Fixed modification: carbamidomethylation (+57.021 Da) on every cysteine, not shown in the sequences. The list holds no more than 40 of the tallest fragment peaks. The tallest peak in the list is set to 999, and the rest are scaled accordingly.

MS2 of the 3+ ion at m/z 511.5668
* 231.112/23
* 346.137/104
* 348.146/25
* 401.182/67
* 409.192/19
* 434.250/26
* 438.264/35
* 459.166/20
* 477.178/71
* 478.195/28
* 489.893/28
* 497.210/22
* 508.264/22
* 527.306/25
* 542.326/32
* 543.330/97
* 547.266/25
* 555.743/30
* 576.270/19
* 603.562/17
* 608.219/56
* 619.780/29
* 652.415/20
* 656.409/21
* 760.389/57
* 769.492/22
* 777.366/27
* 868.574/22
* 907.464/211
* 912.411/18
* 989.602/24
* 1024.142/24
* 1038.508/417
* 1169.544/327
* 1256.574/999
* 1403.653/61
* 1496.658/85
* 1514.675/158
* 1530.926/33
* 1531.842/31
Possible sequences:
* EFSMMFK(hib)HFDK [leaning]
* EFSMMFKHFDK(hib) [doubtful]
The site of the modification is ambiguous.
Protein: Spectrin alpha chain, non-erythrocytic 1 (Sptan1, P16546); Residues: 2327-2337; Organism: Mus musculus
Assigned peaks (first sequence): {"y9": 1256.574, "y7": 1038.508, "y8": 1169.544, "y6": 907.464, "b3-H2O": 346.137, "b4-H2O": 477.178, "y10": 1403.653, "y5": 760.389, "b5-H2O": 608.219, "y9-H2O(2+)": 619.780, "y8-H2O(2+)": 576.270}

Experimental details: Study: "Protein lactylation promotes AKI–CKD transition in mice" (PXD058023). Origin (species): Mus musculus. Recorded for this sample: material: kidney. Digest: trypsin. The mass spectrometer was timsTOF Pro. These are deconvoluted peaks, so an ion of higher charge, the precursor included, can appear at its 1+ m/z.